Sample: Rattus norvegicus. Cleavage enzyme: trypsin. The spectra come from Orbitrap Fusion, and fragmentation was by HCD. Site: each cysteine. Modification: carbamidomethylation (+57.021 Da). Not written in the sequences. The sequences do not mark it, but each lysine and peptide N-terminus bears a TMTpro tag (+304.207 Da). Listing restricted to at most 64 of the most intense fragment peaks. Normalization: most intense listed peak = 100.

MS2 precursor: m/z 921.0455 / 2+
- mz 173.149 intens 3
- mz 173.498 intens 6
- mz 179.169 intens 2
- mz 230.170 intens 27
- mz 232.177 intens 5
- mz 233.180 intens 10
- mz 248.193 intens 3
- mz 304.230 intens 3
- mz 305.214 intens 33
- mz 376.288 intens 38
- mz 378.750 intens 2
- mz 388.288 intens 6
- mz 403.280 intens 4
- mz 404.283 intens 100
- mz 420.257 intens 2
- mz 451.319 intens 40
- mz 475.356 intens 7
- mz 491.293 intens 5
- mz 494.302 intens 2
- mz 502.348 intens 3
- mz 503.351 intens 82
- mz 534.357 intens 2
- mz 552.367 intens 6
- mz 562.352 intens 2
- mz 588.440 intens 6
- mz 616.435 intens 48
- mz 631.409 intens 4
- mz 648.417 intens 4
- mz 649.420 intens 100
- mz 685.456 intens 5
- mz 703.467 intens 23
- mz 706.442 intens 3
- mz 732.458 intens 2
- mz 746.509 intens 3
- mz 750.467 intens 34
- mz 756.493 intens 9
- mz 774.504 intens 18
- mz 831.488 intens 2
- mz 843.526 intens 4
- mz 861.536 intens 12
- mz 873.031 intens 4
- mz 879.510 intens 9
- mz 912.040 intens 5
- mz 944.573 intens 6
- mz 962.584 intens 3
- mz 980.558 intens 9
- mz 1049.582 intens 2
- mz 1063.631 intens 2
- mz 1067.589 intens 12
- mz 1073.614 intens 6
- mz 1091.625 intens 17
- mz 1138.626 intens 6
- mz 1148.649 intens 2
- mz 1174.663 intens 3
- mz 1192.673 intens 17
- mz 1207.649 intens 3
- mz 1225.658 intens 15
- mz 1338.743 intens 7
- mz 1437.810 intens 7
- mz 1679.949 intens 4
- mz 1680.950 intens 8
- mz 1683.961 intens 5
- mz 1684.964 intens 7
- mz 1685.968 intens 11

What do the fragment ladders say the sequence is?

Precursor (2+) at m/z 921.0455: neutral mass 1840.076 Da.

y ions read from the C-terminal end; the starting point is water plus a proton (19.018):
y1 451.319: +432.301 = K(+304.21)
y2 552.367: +101.048 = T
y3 649.420: +97.053 = P
y4 750.467: +101.047 = T
y5 879.510: +129.043 = E
y6 980.558: +101.048 = T
y7 1067.589: +87.031 = S
y8 1138.626: +71.037 = A
y9 1225.658: +87.032 = S
y10 1338.743: +113.085 = L/I
y11 1437.810: +99.067 = V
Mass difference, last y ion to MH+: 403.27 = V with the terminal +304.21

The b series goes from the N-terminus, and its starting value is a proton (1.007):
b1 404.283: +403.276 = V with the terminal +304.21
b2 503.351: +99.068 = V
b3 616.435: +113.084 = L/I
b4 703.467: +87.032 = S
b5 774.504: +71.037 = A
b6 861.536: +87.032 = S
b7 962.584: +101.048 = T
b8 1091.625: +129.041 = E
b9 1192.673: +101.048 = T
From: last b ion; to: whole peptide (MH+ - H2O); difference: 630.40 = residues left unassigned

For the matched peptide, VVISASTETPTK, the calculated mass is 1840.080 Da. These steps cannot tell L from I.

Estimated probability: 99%
Marked peaks: 451.319 is y1, 552.367 is y2, 649.420 is y3, 750.467 is y4, 879.510 is y5, 980.558 is y6, 1067.589 is y7, 1138.626 is y8, 1225.658 is y9, 1338.743 is y10, 1437.810 is y11, 404.283 is b1, 503.351 is b2, 616.435 is b3, 703.467 is b4, 774.504 is b5, 861.536 is b6, 962.584 is b7, 1091.625 is b8, 1192.673 is b9, 534.357 is y2-H2O, 631.409 is y3-H2O, 732.458 is y4-H2O, 1049.582 is y7-H2O, 1207.649 is y9-H2O, 685.456 is b4-H2O, 756.493 is b5-H2O, 843.526 is b6-H2O, 944.573 is b7-H2O, 1073.614 is b8-H2O, 1174.663 is b9-H2O, 376.288 is a1, 475.356 is a2, 588.440 is a3, 746.509 is a5, 1063.631 is a8, 912.040 is precursor-H2O²⁺, 305.214 is cleaved tag